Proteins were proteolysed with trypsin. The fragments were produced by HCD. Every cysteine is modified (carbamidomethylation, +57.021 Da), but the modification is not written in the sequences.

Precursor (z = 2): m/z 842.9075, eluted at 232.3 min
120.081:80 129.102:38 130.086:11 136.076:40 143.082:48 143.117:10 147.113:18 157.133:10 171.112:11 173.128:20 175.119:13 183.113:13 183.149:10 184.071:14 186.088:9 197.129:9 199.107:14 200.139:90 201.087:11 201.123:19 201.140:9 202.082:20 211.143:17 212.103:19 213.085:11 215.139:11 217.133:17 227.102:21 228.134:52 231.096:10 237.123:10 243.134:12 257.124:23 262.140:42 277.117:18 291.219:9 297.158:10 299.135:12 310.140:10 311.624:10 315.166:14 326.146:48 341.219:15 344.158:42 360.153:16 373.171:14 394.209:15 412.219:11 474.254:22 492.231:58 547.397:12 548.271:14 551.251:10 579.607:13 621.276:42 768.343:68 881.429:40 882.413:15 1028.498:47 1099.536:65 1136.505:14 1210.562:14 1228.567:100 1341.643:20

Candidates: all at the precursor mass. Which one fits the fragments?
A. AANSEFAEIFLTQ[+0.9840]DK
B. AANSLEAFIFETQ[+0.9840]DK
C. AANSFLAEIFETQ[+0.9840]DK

B.

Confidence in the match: 0.99
Peak identities: imm F (120.081), y1-H2O (129.102), y1-NH3 (130.086), b2 (143.082), y1 (147.113), SL-CO internal (173.128), SL-H2O internal (183.113), NS-H2O internal (184.071), AN internal (186.088), EA internal (201.087), SL internal (201.123), NS internal (202.082), LE-CO internal (215.139), LE internal (243.134), b3 (257.124), y2 (262.140), FE internal (277.117), NSL-H2O internal (297.158), NSL internal (315.166), b4-H2O (326.146), b4 (344.158), y3-H2O (373.171), y4 (492.231), y5 (621.276), y6 (768.343), y7 (881.429), y8 (1028.498), y9 (1099.536), y10-H2O (1210.562), y10 (1228.567), y11 (1341.643)